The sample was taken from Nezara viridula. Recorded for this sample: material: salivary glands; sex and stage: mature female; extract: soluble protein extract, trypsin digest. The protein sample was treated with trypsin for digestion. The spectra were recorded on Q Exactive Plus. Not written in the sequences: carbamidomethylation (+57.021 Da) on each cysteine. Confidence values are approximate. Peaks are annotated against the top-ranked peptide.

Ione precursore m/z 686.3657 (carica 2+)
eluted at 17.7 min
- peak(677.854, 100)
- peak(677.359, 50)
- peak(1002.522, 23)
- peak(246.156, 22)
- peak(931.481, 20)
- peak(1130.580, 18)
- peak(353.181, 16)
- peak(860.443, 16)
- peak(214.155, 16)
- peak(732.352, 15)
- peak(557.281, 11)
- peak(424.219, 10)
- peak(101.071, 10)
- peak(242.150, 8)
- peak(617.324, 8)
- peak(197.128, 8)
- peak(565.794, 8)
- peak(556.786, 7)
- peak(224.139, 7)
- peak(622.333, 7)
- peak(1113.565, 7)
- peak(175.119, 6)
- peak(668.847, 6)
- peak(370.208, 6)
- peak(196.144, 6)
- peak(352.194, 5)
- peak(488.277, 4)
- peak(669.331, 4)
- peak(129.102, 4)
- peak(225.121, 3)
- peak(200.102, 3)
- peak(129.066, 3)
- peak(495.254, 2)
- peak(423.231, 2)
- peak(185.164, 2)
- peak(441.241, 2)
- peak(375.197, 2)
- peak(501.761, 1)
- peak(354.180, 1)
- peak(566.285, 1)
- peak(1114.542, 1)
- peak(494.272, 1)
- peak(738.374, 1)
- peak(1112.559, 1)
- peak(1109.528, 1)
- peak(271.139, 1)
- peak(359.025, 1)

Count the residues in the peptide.
It has 12 residues.

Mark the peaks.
{"y1 +R": 175.119, "y2 +A": 246.156, "y3 +E": 375.197, "y4 +L": 488.277, "y5 +E": 617.324, "y6 +D": 732.352, "y7 +K": 860.443, "y8 +A": 931.481, "y9 +A": 1002.522, "y9²⁺": 501.761, "y10 +Q": 1130.580, "y10²⁺": 565.794, "y11²⁺ +L": 622.333, "b2 +QL": 242.150, "b3 +Q": 370.208, "b4 +A": 441.241, "y10-H2O": 1112.559, "y10-NH3": 1113.565, "y10-H2O²⁺": 556.786, "y10-NH3²⁺": 557.281, "b2-H2O": 224.139, "b2-NH3": 225.121, "b3-H2O": 352.194, "b3-NH3": 353.181, "b4-H2O": 423.231, "b4-NH3": 424.219, "b5-H2O": 494.272, "b5-NH3": 495.254, "b7-NH3": 738.374, "a1": 101.071, "a2": 214.155, "p-H2O²⁺": 677.359, "p-NH3²⁺": 677.854, "internal-QA": 200.102, "internal-QAA": 271.139}

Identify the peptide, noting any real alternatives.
{"QLQAAKDELEAR": 0.99}

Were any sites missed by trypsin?
Uncut after K6; total 1.

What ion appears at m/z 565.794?
For m/z 565.794, the assignment is y10²⁺: the last 10 residues (QAAKDELEAR), charge 2+.

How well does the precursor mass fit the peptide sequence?
Referenced to the computed m/z of 686.3650, the error is +1.1 ppm.

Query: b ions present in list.
b2, b3 and b4.